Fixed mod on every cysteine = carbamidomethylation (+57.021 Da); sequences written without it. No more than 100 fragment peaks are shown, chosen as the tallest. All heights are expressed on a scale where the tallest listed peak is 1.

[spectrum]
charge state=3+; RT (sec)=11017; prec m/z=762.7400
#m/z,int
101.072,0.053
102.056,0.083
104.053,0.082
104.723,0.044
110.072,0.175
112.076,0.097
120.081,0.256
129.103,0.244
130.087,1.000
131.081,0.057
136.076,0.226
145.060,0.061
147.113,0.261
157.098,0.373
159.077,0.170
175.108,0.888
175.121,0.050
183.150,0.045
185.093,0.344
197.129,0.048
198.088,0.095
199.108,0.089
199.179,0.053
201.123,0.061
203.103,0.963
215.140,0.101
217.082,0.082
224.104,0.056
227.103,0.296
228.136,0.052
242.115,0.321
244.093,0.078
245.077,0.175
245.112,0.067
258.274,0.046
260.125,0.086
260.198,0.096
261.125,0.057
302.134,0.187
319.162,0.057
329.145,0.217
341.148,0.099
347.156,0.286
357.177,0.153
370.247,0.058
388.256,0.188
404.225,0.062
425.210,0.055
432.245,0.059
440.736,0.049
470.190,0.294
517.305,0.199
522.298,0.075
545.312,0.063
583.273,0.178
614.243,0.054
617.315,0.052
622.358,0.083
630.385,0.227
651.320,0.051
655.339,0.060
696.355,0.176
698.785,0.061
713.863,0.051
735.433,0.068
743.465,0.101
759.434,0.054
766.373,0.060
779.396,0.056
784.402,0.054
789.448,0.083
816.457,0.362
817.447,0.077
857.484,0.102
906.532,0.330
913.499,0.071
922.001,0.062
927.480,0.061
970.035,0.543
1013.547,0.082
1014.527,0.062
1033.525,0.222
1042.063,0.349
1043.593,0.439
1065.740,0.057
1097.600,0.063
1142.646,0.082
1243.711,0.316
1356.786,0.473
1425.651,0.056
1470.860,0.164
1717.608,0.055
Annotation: 147.11: y1 | 260.20: y2 | 388.26: y3 | 517.31: y4 | 630.39: y5 | 743.47: y6 | 906.53: y7 | 1043.59: y8 | 522.30: y8^2 | 1142.65: y9 | 1243.71: y10 | 622.36: y10^2 | 1356.79: y11 | 735.43: y12^2 | 970.04: y16^2 | 1013.55: y17^2 | 1042.06: y18^2 | 203.10: b2 | 260.13: b3 | 347.16: b4 | 129.10: y1-H2O | 130.09: y1-NH3 | 370.25: y3-H2O | 185.09: b2-H2O | 242.12: b3-H2O | 329.15: b4-H2O | 175.11: a2 | 319.16: a4 | 131.08: int(TG-CO) | 145.06: int(GS) | 159.08: int(TG) | 197.13: int(LT-H2O) | 199.11: int(PE-CO) | 201.12: int(TV) | 215.14: int(LT) | 227.10: int(PE) | 244.09: int(EN) | 341.15: int(PEN) | 357.18: int(NEI) | 470.19: int(PENE) | 583.27: int(PENEI) | 696.36: int(PENEIL) | 101.07: Q immonium | 102.06: E immonium | 110.07: H immonium | 136.08: Y immonium
Suggested sequence: TTGSPENEILTVHYLLEQIK picked at isotope +1 (90%)
Elemental formula: C102H165N25O34
Intensity explained: 72%
Cleavages seen: 15 of 19
Organism: Homo sapiens
Measured neutral mass: 2285.198 Da (M+1 peak)
Residues the ladder does not order: P5-E8

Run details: The sample originates from Homo sapiens. Conditions of this sample: material: cell line. Digestion protease: trypsin. These are HCD spectra.